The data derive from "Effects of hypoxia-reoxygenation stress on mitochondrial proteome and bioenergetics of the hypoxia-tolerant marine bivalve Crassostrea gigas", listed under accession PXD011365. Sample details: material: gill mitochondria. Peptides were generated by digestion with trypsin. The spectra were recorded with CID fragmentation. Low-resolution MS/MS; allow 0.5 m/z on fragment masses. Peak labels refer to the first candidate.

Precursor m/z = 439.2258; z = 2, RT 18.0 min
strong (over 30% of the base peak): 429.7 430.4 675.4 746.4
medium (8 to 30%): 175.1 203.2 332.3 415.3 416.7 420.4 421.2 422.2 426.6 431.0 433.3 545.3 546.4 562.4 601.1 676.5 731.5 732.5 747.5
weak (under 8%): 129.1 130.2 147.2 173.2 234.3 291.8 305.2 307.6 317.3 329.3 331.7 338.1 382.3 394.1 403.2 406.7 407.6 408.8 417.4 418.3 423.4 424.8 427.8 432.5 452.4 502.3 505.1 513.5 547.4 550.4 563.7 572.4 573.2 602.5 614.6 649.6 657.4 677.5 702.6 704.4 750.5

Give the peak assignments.
ion	m/z
y1 +Q	147.2
y2 +S	234.3
y3 +A	305.2
y4 +K	433.3
y5 +L	546.4
y6 +E	675.4
y7 +A	746.4
b2 +MA	203.2
b3 +E	332.3
b7	731.5
y1-NH3	130.2
y4-H2O	415.3
y6-H2O	657.4
a2	175.1
parent-H2O^2	430.4
y5+i	547.4
y6+i	676.5
y7+i	747.5

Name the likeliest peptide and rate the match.
MAELKASQ - very high, 99%

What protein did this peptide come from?
Aconitate hydratase, mitochondrial (CGI_10020381, K1QMY1), residues 776 to 783 (not unique: other genes encoding it, 7).

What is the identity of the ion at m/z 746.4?
Peak m/z 746.4 -> y7: the last 7 residues (AELKASQ), charge 1+.

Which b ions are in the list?
b2, b3 and b7.